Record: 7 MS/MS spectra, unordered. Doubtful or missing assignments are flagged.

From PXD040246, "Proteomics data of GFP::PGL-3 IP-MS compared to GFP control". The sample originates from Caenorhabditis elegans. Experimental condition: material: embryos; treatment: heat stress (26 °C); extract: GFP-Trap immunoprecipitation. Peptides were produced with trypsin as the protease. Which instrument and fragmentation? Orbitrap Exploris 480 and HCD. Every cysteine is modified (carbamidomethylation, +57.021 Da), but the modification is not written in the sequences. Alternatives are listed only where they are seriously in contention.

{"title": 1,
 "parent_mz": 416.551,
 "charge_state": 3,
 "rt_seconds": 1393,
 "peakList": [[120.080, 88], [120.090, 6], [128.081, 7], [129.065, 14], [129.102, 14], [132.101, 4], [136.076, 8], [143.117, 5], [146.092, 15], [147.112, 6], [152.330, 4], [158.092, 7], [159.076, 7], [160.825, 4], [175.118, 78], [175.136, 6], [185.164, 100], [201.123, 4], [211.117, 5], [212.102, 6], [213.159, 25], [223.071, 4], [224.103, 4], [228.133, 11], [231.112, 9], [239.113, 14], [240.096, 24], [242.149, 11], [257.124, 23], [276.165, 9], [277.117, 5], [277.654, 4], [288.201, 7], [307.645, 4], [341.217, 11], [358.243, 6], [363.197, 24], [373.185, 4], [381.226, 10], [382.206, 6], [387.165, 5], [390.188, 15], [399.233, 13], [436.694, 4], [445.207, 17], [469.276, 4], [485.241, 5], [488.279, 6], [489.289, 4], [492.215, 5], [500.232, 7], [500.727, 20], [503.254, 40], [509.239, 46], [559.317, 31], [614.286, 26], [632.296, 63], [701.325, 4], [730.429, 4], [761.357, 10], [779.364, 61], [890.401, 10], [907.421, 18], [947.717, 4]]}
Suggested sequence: LVQQFES[Dehydrated]ASTR
Reliability: fairly confident
Runners-up: none close
Peaks accounted for:
185.164 → a2
120.080 → imm. F
175.118 → y1
632.296 → y6
779.364 → y7
509.239 → y9-H2O++
503.254 → y5
614.286 → y6-H2O
213.159 → b2
363.197 → y3
257.124 → int QQ
907.421 → y8
445.207 → y8-H2O++
390.188 → y7++
228.133 → int VQ
341.217 → b3
890.401 → y8-NH3
761.357 → y7-H2O
276.165 → y2
159.076 → int AS
158.092 → y1-NH3
485.241 → y5-H2O
277.117 → int FE
469.276 → b4
307.645 → y6-H2O++

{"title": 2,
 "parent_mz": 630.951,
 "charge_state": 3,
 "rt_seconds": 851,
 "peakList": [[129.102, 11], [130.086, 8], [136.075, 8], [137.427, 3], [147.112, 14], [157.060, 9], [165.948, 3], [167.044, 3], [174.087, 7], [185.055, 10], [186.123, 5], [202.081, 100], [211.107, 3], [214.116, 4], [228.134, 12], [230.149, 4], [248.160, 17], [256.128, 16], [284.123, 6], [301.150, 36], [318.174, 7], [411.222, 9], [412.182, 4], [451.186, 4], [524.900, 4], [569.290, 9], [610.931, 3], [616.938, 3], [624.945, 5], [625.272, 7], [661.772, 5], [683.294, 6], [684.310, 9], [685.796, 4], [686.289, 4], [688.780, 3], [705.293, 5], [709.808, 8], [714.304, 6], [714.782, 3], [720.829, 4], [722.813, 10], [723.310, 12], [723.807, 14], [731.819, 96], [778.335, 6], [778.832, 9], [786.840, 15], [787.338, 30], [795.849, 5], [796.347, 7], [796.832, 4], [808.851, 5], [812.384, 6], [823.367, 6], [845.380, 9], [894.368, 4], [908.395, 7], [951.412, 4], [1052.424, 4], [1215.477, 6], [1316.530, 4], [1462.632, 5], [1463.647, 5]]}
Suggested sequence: unidentified

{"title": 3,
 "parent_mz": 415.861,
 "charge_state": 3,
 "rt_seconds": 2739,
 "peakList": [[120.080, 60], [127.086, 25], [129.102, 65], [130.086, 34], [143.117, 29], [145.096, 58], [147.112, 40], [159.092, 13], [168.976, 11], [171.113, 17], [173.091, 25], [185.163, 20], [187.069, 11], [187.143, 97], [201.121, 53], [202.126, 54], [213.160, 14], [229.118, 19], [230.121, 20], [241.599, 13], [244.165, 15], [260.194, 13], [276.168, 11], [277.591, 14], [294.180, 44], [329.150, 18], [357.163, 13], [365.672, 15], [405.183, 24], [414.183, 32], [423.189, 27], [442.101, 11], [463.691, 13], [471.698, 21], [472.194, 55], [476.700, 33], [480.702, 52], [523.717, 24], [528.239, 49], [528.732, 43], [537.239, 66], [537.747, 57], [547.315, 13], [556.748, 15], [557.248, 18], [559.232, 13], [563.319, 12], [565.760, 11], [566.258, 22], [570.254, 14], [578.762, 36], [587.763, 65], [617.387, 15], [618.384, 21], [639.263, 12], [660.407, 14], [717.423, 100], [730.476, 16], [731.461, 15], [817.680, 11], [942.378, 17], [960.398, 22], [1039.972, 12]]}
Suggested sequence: ATIDDALVDFK plus a calcium ion in place of two protons (+37.947 Da), site not determined
Reliability: fairly confident
Runners-up: none close
Peaks accounted for:
537.239 → y9++
129.102 → y1-H2O
587.763 → y10++
120.080 → imm. F
145.096 → a2
472.194 → y8-NH3++
201.121 → int ID-CO
480.702 → y8++
528.239 → y9-H2O++
294.180 → y2
528.732 → y9-NH3++
147.112 → y1
578.762 → y10-H2O++
130.086 → y1-NH3
414.183 → y7-H2O++
423.189 → y7++
173.091 → b2
960.398 → y8
471.698 → y8-H2O++
185.163 → int LV-CO
229.118 → int ID
942.378 → y8-H2O
365.672 → y6++
213.160 → int LV
357.163 → y6-NH3++
187.069 → int DA
276.168 → y2-H2O

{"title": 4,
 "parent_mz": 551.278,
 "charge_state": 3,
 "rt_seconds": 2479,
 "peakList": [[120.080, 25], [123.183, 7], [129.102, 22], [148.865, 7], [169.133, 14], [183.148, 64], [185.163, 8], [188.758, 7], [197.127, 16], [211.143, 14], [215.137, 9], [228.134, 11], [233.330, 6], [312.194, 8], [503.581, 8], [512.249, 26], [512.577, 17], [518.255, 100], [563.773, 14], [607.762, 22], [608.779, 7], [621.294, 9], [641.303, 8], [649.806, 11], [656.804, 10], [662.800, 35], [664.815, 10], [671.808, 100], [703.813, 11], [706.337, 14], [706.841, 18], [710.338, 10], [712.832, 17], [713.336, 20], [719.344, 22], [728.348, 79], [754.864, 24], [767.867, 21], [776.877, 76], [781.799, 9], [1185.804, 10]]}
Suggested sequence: VPITDNTIVEQSLGK plus a calcium ion in place of two protons (+37.947 Da), site not determined
Reliability: doubtful
Runners-up: none close
Peaks accounted for:
518.255 → y14+++
671.808 → y12++
728.348 → y13++
776.877 → y14++
183.148 → int PI-CO
662.800 → y12-H2O++
129.102 → y1-H2O
719.344 → y13-H2O++
767.867 → y14-H2O++
197.127 → b2
211.143 → int PI
169.133 → a2
563.773 → y10++
621.294 → y11++
215.137 → int IT

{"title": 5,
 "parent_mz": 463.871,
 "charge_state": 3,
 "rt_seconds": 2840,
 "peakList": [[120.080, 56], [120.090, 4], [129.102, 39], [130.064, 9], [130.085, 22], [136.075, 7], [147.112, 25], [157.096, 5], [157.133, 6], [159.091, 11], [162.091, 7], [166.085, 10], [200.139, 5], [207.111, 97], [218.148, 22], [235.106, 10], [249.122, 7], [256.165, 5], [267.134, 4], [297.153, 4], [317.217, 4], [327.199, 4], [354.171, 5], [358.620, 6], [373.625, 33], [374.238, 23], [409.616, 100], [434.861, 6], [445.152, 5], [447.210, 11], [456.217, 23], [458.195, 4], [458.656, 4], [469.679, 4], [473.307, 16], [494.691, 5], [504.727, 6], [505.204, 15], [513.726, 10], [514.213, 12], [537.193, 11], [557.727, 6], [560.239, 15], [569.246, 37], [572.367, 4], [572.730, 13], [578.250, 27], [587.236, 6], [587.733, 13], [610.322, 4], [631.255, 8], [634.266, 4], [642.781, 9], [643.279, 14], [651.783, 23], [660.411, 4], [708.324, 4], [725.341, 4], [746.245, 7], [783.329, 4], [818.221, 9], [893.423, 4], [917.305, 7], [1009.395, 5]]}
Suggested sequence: SFEDWDVVGVAK, carrying a calcium ion in place of two protons (+37.947 Da) at an undetermined site
Reliability: fairly confident
Runners-up: none close
Peaks accounted for:
207.111 → a2
120.080 → imm. F
129.102 → y1-H2O
569.246 → y10-H2O++
578.250 → y10++
147.112 → y1
456.217 → y8++
374.238 → y4
651.783 → y11++
130.085 → y1-NH3
218.148 → y2
473.307 → y5
643.279 → y11-NH3++
447.210 → y8-H2O++
159.091 → imm. W
235.106 → b2
513.726 → y9++
818.221 → b6
642.781 → y11-H2O++
917.305 → b7
504.727 → y9-H2O++
434.861 → y11+++
157.096 → int VG
354.171 → y7-H2O++
256.165 → int VVG
200.139 → y2-H2O
725.341 → y7
327.199 → int VGVA
572.367 → y6
317.217 → y3
708.324 → y7-NH3
458.195 → prec-NH3+++
893.423 → y8-H2O

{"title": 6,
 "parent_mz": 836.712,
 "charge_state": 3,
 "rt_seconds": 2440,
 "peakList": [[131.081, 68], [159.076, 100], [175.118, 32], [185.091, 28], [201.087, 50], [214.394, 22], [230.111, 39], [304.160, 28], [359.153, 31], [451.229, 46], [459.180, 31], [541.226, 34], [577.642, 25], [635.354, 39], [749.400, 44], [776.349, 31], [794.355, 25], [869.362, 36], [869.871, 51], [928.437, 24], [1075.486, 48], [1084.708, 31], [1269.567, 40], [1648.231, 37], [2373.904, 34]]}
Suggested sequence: SAAELGELHDESP[Oxidation]DEYNAIFER
Reliability: doubtful
Runners-up: none close
Peaks accounted for:
159.076 → b2
131.081 → a2
869.871 → y14++ isotope
201.087 → int AE
1075.486 → y18++
451.229 → y3
749.400 → y6
1269.567 → y10
230.111 → b3
635.354 → y5
869.362 → y14++
175.118 → y1
359.153 → b4
304.160 → y2

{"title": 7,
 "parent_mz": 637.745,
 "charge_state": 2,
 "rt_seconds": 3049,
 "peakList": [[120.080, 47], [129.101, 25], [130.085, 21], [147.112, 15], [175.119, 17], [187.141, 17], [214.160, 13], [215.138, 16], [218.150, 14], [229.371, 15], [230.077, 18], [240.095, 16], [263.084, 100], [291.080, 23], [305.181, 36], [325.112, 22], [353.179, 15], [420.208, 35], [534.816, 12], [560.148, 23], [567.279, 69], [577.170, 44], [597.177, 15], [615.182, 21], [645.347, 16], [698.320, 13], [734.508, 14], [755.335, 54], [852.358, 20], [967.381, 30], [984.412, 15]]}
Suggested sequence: no confident match